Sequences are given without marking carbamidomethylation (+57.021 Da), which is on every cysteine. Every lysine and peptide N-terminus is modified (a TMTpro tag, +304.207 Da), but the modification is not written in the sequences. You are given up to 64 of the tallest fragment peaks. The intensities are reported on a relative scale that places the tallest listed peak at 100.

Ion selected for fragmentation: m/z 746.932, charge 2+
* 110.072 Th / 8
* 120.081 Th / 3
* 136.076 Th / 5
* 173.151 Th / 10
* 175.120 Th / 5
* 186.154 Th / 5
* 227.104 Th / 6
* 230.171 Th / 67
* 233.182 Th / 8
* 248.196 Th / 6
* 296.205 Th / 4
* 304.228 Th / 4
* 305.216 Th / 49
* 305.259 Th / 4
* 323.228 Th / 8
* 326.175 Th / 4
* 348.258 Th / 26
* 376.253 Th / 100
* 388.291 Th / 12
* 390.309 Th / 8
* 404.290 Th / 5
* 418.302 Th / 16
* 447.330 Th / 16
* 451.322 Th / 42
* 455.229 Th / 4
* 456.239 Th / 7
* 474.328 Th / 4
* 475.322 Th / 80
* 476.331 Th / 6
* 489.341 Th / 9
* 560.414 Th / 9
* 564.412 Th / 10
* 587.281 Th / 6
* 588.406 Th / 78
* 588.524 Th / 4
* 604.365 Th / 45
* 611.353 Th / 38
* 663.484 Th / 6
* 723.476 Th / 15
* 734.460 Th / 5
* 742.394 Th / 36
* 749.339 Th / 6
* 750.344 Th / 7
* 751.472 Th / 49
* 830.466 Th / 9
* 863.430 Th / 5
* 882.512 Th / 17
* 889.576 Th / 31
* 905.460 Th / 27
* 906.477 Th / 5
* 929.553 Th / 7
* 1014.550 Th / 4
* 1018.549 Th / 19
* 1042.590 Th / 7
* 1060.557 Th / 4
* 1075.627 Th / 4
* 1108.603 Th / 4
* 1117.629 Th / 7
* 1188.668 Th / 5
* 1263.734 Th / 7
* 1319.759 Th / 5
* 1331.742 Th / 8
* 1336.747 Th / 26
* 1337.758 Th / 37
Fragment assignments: y1 +K = 451.322, y2 +C = 611.353, y3 +M = 742.394, y4 +Y = 905.460, y5 +L = 1018.549, b1 +A = 376.253, b2 +V = 475.322, b3 +L = 588.406, b4 +Y = 751.472, b5 +M = 882.512, a1 = 348.258, a2 = 447.330, a3 = 560.414, a4 = 723.476, imm(Y) = 136.076, tag ion = 305.216
Call: AVLYMCK - confident, 99%
PTMs: only the fixed ones | Intensity explained: 56% | Bonds covered: 6 of 6 | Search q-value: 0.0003 | Organism: Mus musculus | Observed mass: 1491.849 Da | Order not fixed by the main ion series: none

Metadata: The sample material stems from Mus musculus. Experimental condition: material: medial prefrontal cortex. Proteolysis was carried out with trypsin. The mass spectrometer was Orbitrap Fusion Lumos.